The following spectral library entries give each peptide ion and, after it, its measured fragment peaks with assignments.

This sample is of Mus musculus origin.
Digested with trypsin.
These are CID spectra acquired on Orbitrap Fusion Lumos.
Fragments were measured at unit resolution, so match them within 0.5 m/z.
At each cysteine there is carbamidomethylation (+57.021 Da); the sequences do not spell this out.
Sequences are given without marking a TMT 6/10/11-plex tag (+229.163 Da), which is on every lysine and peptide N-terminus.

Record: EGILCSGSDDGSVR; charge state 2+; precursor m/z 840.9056
359.16  5.2,
400.37  4.0,
401.28  4.3 [y(4)-NH3],
416.24  8.7 [b(2)],
418.26  32.3 [y(4)],
419.23  12.2 [y(4) isotope],
454.21  4.2,
493.70  6.6,
501.36  3.8 [a(3)],
529.33  20.1 [b(3)],
530.37  6.2 [b(3) isotope],
533.29  21.5 [y(5)],
534.36  11.8,
557.59  12.8,
558.52  5.1,
574.24  3.0,
606.80  3.7,
639.28  9.7,
640.35  10.9,
641.39  4.0,
642.41  13.2 [b(4)],
643.44  10.3,
649.48  3.6,
691.20  3.6,
696.30  7.4,
697.33  7.1,
698.37  4.0,
712.54  4.0,
717.54  4.3,
754.80  11.1,
767.36  4.3,
768.30  5.2,
775.74  12.4,
776.78  3.5,
777.69  11.0,
781.18  6.9,
787.24  100.0,
788.32  3.1,
792.42  4.7 [y(8)],
793.43  6.1,
796.20  11.9,
798.70  3.1,
800.39  4.5,
801.10  4.0,
802.50  6.3 [b(5)],
803.65  9.7,
804.48  4.1,
808.64  4.2,
809.70  32.3,
813.56  6.2,
814.44  5.7,
818.36  3.5,
819.68  4.4,
820.39  5.0,
823.51  11.7,
832.45  15.0,
860.17  3.5,
861.15  7.9,
862.21  3.2,
863.46  4.6,
877.68  16.3,
878.54  7.8,
879.42  3.2,
880.40  4.3,
890.52  4.7,
904.56  3.0,
912.81  16.6,
913.64  34.1,
914.39  4.5,
941.35  21.0,
942.15  42.9,
943.07  7.9,
953.71  7.3,
970.95  3.2,
990.29  4.4,
1023.45  3.1,
1034.41  7.2,
1035.31  4.6,
1039.45  6.7 [y(10)],
1040.44  8.1,
1111.41  3.5,
1148.60  15.4 [b(9)],
1149.59  29.3,
1150.62  3.1,
1152.56  6.2 [y(11)],
1153.55  13.3,
1263.57  18.7 [b(10)],
1264.59  48.2,
1265.64  6.4,
1322.77  3.5,
1323.64  14.1,
1390.64  3.0,
1408.69  5.5,
1452.72  4.1,
1507.78  6.0,
1523.77  6.9,
1524.79  9.3,
1525.77  3.8,
1526.71  8.0,
1527.77  7.4
Confidence: 99%

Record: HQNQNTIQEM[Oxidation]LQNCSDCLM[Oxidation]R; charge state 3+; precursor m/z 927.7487
367.18  7.6 [b(1)],
435.24  6.9 [y(3)],
467.74  32.4,
476.75  16.8 [b(6)++],
495.25  6.9 [b(2)],
524.28  13.1,
531.19  8.3,
533.32  7.2 [b(7)++],
595.24  22.2 [y(4)],
597.51  28.5 [b(8)++],
600.57  7.0,
661.96  39.9 [b(9)++],
710.32  15.9 [y(5)],
726.34  9.6 [b(10)-H2O++],
730.44  10.0 [y(11)++],
735.57  79.9 [b(10)++],
737.41  10.1 [b(4)],
762.45  6.6,
778.07  19.3,
783.06  7.0 [b(11)-H2O++],
792.07  69.2 [b(11)++],
794.88  13.5 [y(12)++],
797.31  41.4 [y(6)],
800.59  20.7,
815.73  8.3,
824.03  12.9,
841.89  13.2,
846.65  10.3,
847.40  11.1,
850.43  9.7,
851.41  15.1 [b(5)],
852.49  10.6 [b(5) isotope],
855.00  11.6,
856.09  100.0 [b(12)++],
856.94  10.1,
858.87  18.8 [y(13)++],
861.53  8.6,
862.48  6.6,
863.39  8.3,
870.49  6.8,
873.65  15.6,
877.13  6.7,
881.06  9.9,
882.00  7.0,
883.01  13.0,
884.82  9.7,
885.83  14.1,
887.08  17.1,
890.23  6.8,
891.43  31.5,
892.06  14.7,
893.26  8.2,
894.68  7.2,
895.73  20.1,
897.37  11.9,
898.48  6.7,
899.52  7.4,
900.80  53.0,
904.43  20.3,
905.23  11.3,
906.58  98.3 [y(14)-H2O++],
907.57  10.3,
909.78  27.2,
913.18  49.8 [b(13)++],
915.93  14.5,
952.49  10.6 [b(6)],
957.38  54.2 [y(7)],
958.39  12.6 [y(7) isotope],
984.61  8.5,
993.06  44.9 [b(14)++],
1007.24  8.5,
1027.62  18.2 [b(15)-H2O++],
1036.60  11.0 [b(15)++],
1054.38  10.1 [y(8)-NH3],
1065.57  56.6 [b(7)],
1066.58  16.4 [b(7) isotope],
1071.42  97.4 [y(8)],
1072.43  25.4 [y(8) isotope],
1085.42  10.6,
1094.10  47.7 [b(16)++],
1174.10  24.4 [b(17)++],
1182.43  21.9 [y(9)-NH3],
1183.50  11.1 [y(9)-NH3 isotope],
1193.62  20.9 [b(8)],
1194.68  10.7 [b(8) isotope],
1199.40  59.3 [y(9)],
1200.49  17.4 [y(9) isotope],
1222.63  7.7,
1230.67  31.2 [b(18)++],
1295.67  10.7,
1304.23  56.2 [b(19)++],
1312.57  23.5 [y(10)],
1313.61  10.5 [y(10) isotope],
1322.72  18.8 [b(9)],
1459.56  13.3 [y(11)],
1469.74  9.2 [b(10)],
1582.94  10.3 [b(11)],
1588.61  8.0 [y(12)],
1589.63  7.8 [y(12) isotope],
1716.69  11.7 [y(13)]
Confidence: 99%